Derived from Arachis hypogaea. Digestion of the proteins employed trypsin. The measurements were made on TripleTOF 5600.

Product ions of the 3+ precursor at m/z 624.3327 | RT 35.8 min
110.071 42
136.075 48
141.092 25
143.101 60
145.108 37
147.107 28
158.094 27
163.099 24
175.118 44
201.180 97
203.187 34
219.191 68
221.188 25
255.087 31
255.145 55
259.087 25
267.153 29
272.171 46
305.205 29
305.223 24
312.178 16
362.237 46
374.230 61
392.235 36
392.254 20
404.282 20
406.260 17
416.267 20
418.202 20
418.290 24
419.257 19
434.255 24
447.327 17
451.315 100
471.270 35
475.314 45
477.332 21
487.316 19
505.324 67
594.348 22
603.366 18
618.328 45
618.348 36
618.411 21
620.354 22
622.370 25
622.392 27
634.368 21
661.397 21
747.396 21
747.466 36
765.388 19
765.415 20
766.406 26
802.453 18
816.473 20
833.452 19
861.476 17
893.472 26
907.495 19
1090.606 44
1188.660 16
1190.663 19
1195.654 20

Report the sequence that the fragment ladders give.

The precursor at m/z 624.3327, charge 3+, has a neutral mass of 1869.976 Da.

Take water plus a proton (19.018) as the start and read the y series from the C-terminus:
y1 175.118: +156.100 = R
y2 272.171: +97.053 = P
y4 471.270: +199.099 = a gap, perhaps A + Q
y5 618.328: +147.058 = F
y6 765.415: +147.087 = F
y7 893.472: +128.057 = Q
Final y -> MH+: 977.51 = a gap, not read here

The b ladder begins at 1.007 (a proton) and is read from the N-terminus:
b2 505.324: +504.317 = a gap, perhaps L/I + S, or T + V, after taking off the terminal +304.21
b3 618.411: +113.087 = L/I
b4 747.466: +129.055 = E
b5 907.495: +160.029 = C(+57.02)

From b 907.495, y 893.472 and the neutral mass: 71.02 = A

These steps get as far as (504.317 Da)LEC[+57.0215]AQFF(199.099 Da)PR, leaving the gaps open. Any L could be I.

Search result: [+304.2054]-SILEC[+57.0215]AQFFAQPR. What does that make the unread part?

504.317 = [+304.2054]-SI (calculated 504.321)
199.099 = AQ (calculated 199.096)
Whole peptide: calculated 1869.971 Da, measured 1869.976.

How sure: firm
Ions assigned: 158.094 y1-NH3+ | 175.118 y1+ | 255.145 y2-NH3+ | 272.171 y2+ | 471.270 y4+ | 477.332 a2+ | 487.316 b2-H2O+ | 505.324 b2+ | 618.328 y5+ | 618.411 b3+ | 747.466 b4+ | 765.415 y6+ | 893.472 y7+ | 907.495 b5+